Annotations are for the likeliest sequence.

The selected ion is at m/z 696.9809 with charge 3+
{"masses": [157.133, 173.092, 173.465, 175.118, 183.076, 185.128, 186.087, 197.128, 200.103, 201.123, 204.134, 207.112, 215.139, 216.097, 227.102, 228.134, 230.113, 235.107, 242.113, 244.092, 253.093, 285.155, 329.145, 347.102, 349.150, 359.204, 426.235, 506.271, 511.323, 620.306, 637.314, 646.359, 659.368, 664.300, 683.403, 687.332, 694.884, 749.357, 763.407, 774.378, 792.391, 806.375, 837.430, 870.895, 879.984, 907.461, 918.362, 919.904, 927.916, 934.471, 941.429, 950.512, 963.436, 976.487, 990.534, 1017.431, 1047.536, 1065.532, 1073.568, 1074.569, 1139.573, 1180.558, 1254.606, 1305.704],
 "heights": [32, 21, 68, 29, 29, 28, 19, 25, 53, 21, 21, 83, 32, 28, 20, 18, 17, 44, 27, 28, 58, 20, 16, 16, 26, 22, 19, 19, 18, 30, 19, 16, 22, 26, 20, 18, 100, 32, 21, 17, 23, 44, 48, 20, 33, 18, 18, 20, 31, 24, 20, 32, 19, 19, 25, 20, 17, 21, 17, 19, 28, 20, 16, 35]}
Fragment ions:
- y1, 175.118
- y3, 359.204
- y4, 506.271
- y8, 907.461
- y10, 1065.532
- y11, 1180.558
- y12^2, 664.300
- y14^2, 749.357
- y15^2, 806.375
- y16^2, 870.895
- y17^2, 927.916
- y18^2, 963.436
- b2, 235.107
- b3, 349.150
- y15-64^2, 774.378
- b10-64, 1017.431
- a2, 207.112
- internal-NGL, 285.155
Peptide call: YANENGLM(+15.99)DGTSADKFSPR
Posterior probability: 99%
PTMs: oxidation on M8
Backbone bonds with an ion: 12 of 18
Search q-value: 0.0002
Observed mass: 2087.921 Da
Order taken from the database: G6-L7, G10-T11, S12-K15, S17-P18

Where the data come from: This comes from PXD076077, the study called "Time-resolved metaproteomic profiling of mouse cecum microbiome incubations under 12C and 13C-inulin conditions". Digestion: trypsin. Peptides were fragmented with HCD and the spectra were recorded on Orbitrap Fusion.